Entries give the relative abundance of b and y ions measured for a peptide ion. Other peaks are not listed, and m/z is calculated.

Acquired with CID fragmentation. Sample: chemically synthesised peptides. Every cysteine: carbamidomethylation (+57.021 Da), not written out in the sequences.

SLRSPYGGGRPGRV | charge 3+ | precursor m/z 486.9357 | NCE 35
428.26,"100" = y4
551.79,"100" = y11++
516.27,"75" = b10++
444.26,"50" = b4
508.28,"50" = y10++
271.16,"25" = b5++
704.37,"25" = b6

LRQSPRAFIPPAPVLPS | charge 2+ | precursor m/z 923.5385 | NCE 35
822.49,"100" = b15++
777.45,"63" = y8
765.95,"45" = b14++
871.02,"30" = b16++
1069.63,"24" = b9
809.47,"22" = b7
667.89,"13" = b12++
716.41,"10" = b13++
1361.79,"10" = y13
512.31,"8" = y5
1576.88,"8" = y15
867.00,"7" = y16++
1334.77,"7" = b12
1448.83,"7" = y14
485.28,"6" = b4
632.37,"6" = b11++
738.44,"6" = b6
478.77,"5" = b8++
956.54,"5" = b8
583.34,"3" = y6
680.40,"3" = y7
1643.97,"3" = b15
270.19,"2" = b2
316.19,"2" = y3
398.25,"2" = b3
535.32,"2" = b9++
890.53,"2" = y9
1264.74,"2" = y12
1431.82,"2" = b13
582.34,"1" = b5
681.40,"1" = y13++
788.95,"1" = y15++
1037.60,"1" = y10
1108.64,"1" = y11
1166.68,"1" = b10
1530.89,"1" = b14

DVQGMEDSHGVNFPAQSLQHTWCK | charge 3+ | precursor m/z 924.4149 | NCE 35
1215.04,"100" = y21++
678.33,"45" = y11++
999.38,"43" = b9
1121.01,"41" = y19++
886.93,"40" = y15++
1056.41,"30" = b10
1416.58,"29" = b13
1355.65,"24" = y11
1186.53,"22" = y20++
1269.52,"22" = b12
751.86,"21" = y12++
1059.50,"21" = y8
594.27,"17" = y4
731.33,"17" = y5
1155.47,"17" = b11
1313.07,"17" = b23++
859.39,"15" = y6
1187.56,"15" = y9
955.46,"14" = y16++
1089.49,"14" = b20++
808.89,"13" = y13++
1233.05,"13" = b22++
792.84,"10" = b15++
858.42,"10" = y14++
493.22,"9" = y3
972.47,"9" = y7
1140.01,"8" = b21++
400.18,"7" = b4
757.32,"7" = b14++
775.29,"7" = b7
856.87,"7" = b16++
862.32,"7" = b8
956.93,"7" = b18++
1258.60,"7" = y10
660.27,"6" = b6
900.39,"6" = b17++
307.14,"5" = y2
629.80,"5" = y10++
343.16,"3" = b3
366.17,"3" = y5++
530.26,"3" = y8++
531.22,"3" = b5
635.26,"3" = b12++
708.80,"3" = b13++
1279.07,"3" = y22++
1502.72,"3" = y12
297.64,"2" = y4++
486.74,"2" = y7++
578.24,"2" = b11++
1020.96,"2" = b19++
500.20,"1" = b9++
1584.67,"1" = b15
1616.76,"1" = y13

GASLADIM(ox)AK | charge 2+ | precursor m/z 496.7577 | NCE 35
664.33,"100" = y6
432.73,"61" = y8++
593.30,"55" = y5
400.22,"25" = b5
478.27,"21" = y4
329.18,"18" = b4
365.19,"13" = y3
864.45,"12" = y8
777.42,"11" = y7
628.33,"10" = b7
216.10,"8" = b3
846.40,"7" = b9
515.25,"6" = b6
468.25,"5" = y9++
775.37,"5" = b8
218.15,"4" = y2
297.15,"3" = y5++
389.21,"3" = y7++
147.11,"2" = y1

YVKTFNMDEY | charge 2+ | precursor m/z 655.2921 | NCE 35
1047.45,"100" = y8
1128.50,"57" = b9
999.46,"44" = b8
884.43,"38" = b7
557.19,"37" = y4
564.76,"35" = b9++
919.35,"31" = y7
263.14,"27" = b2
639.35,"26" = b5
753.39,"23" = b6
492.28,"16" = b4
426.15,"13" = y3
500.23,"13" = b8++
671.23,"13" = y5
391.23,"9" = b3
818.30,"7" = y6
311.12,"6" = y2
573.76,"6" = y9++
377.20,"5" = b6++
1146.51,"5" = y9
524.23,"2" = y8++

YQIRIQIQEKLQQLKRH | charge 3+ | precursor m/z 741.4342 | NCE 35
1034.11,"100" = b16++
707.41,"38" = b11++
956.06,"35" = b15++
1043.60,"35" = b8
809.47,"29" = y6
922.56,"29" = y7
1172.64,"29" = b9
915.54,"24" = b7
681.42,"21" = y5
553.36,"18" = y4
802.46,"18" = b6
525.83,"12" = y8++
654.38,"12" = y10++
892.01,"12" = b14++
312.18,"9" = y2
440.27,"9" = y3
835.47,"9" = b13++
966.09,"9" = y15++
292.13,"6" = b2
461.78,"6" = y7++
561.31,"6" = b4
586.82,"6" = b9++
650.87,"6" = b10++
674.40,"6" = b5
710.92,"6" = y11++
771.44,"6" = b12++
831.49,"6" = y13++
1050.65,"6" = y8
1300.74,"6" = b10
590.35,"3" = y9++
774.95,"3" = y12++
1179.70,"3" = y9

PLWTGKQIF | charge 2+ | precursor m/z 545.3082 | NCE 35
462.77,"100" = b8++
879.47,"90" = y7
924.53,"49" = b8
397.22,"37" = b3
693.39,"35" = y6
811.45,"34" = b7
211.14,"29" = b2
498.27,"29" = b4
535.32,"29" = y4
592.35,"29" = y5
166.09,"19" = y1
683.39,"16" = b6
279.17,"13" = y2
440.24,"13" = y7++
406.23,"12" = b7++
407.23,"12" = y3
496.78,"7" = y8++
992.56,"5" = y8
555.29,"2" = b5

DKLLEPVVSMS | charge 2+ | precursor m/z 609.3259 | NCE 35
599.34,"100" = b5
556.80,"90" = b10++
894.53,"62" = b8
619.31,"61" = y6
748.35,"39" = y7
470.30,"29" = b4
551.81,"28" = y10++
324.12,"17" = y3
981.56,"14" = b9
795.46,"12" = b7
861.44,"12" = y8
974.52,"12" = y9
491.28,"11" = b9++
522.26,"10" = y5
244.13,"7" = b2
423.19,"7" = y4
357.21,"6" = b3
696.39,"6" = b6
1112.60,"6" = b10
237.09,"4" = y2
447.77,"4" = b8++
300.17,"3" = b5++
348.70,"3" = b6++
398.23,"3" = b7++

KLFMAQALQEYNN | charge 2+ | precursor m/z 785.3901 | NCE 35
719.39,"100" = b6
903.51,"83" = b8
1031.57,"77" = b9
1160.61,"57" = b10
662.34,"33" = b11++
667.27,"32" = y5
1323.68,"32" = b11
591.33,"31" = b5
851.39,"20" = y7
520.30,"19" = b4
539.21,"18" = y4
979.45,"14" = y8
1050.49,"13" = y9
790.43,"12" = b7
389.25,"11" = b3
580.81,"11" = b10++
410.17,"9" = y3
1181.53,"9" = y10
1328.59,"7" = y11
247.10,"5" = y2
452.26,"5" = b8++
242.19,"2" = b2
516.29,"2" = b9++

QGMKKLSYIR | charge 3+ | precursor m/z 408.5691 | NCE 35
548.32,"100" = y9++
390.24,"49" = y6++
538.30,"42" = y4
451.27,"21" = y3
343.70,"16" = b6++
387.22,"15" = b7++
445.22,"14" = b4
454.29,"14" = y7++
573.32,"13" = b5
651.38,"12" = y5
288.20,"11" = y2
317.13,"8" = b3
326.19,"8" = y5++
175.12,"7" = y1
519.81,"7" = y8++
779.48,"7" = y6
186.09,"3" = b2
223.12,"3" = b4++
269.65,"2" = y4++
525.29,"2" = b9++
686.40,"2" = b6
468.75,"1" = b8++

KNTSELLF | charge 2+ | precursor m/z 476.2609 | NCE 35
786.44,"100" = b7
166.09,"37" = y1
393.72,"25" = b7++
673.35,"23" = b6
279.17,"11" = y2
560.27,"5" = b5
392.25,"3" = y3
344.19,"1" = b3
431.22,"1" = b4
608.33,"1" = y5

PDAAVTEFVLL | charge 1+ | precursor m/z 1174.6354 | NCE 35
1043.54,"100" = b10
930.46,"80" = b9
831.39,"42" = b8
684.32,"11" = b7
454.23,"7" = b5
555.28,"4" = b6
721.41,"2" = y6
355.16,"1" = b4